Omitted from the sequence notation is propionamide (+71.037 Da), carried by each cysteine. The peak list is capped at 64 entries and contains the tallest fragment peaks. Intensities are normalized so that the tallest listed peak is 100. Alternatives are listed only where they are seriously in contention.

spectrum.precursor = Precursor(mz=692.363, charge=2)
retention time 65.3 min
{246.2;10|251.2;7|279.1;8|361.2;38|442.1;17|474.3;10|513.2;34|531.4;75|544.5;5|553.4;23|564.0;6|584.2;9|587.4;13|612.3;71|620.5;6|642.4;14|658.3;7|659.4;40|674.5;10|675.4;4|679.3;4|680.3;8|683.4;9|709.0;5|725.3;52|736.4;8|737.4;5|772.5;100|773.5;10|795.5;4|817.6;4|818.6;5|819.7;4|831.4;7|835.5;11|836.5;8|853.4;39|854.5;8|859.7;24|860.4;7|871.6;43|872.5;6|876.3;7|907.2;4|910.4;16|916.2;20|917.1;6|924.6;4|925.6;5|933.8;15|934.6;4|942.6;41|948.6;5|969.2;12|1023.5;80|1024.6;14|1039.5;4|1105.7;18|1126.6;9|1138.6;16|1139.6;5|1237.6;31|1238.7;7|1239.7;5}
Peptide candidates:
#1 DYYAVLQGLDVK, confident, 99%
Elemental formula: C64H98N14O20 | Monoisotopic mass: 1382.7082 Da | Intensity explained: 78% | Bonds covered: 10 of 11 | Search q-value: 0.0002 | Neutral mass: 1382.711 Da | Stretches of unproven order: D1-Y2
Peak assignments: 246.2 (y2); 251.2 (a2); 279.1 (b2); 361.2 (y3); 442.1 (b3); 474.3 (y4); 513.2 (b4); 531.4 (y5); 553.4 (y10(2+)); 584.2 (a5); 612.3 (b5); 642.4 (y6-NH3); 659.4 (y6); 683.4 (precursor-H2O(2+)); 725.3 (b6); 772.5 (y7); 773.5 (y7 iso1); 835.5 (b7-H2O); 853.4 (b7); 871.6 (y8); 872.5 (y8 iso1); 910.4 (b8); 924.6 (y9-H2O); 925.6 (y9-NH3); 942.6 (y9); 1023.5 (b9); 1024.6 (b9 iso1); 1105.7 (y10); 1138.6 (b10); 1139.6 (b10 iso1); 1237.6 (b11); 1238.7 (b11 iso1)

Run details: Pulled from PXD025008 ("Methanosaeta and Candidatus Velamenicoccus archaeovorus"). Recorded for this sample: run type: fraction series; organism: Methanosaeta and Candidatus Velamenicoccus archaeovorus (enrichment culture); material: cells; medium: methanogenic medium with limonene as carbon source; extract: 10 000 S pellet (10kS cells); fraction: gel slice 04. Digestion protease: trypsin. Note that the data were acquired on LTQ Orbitrap Velos with CID fragmentation. MS2 resolution: low (0.5 m/z tolerance).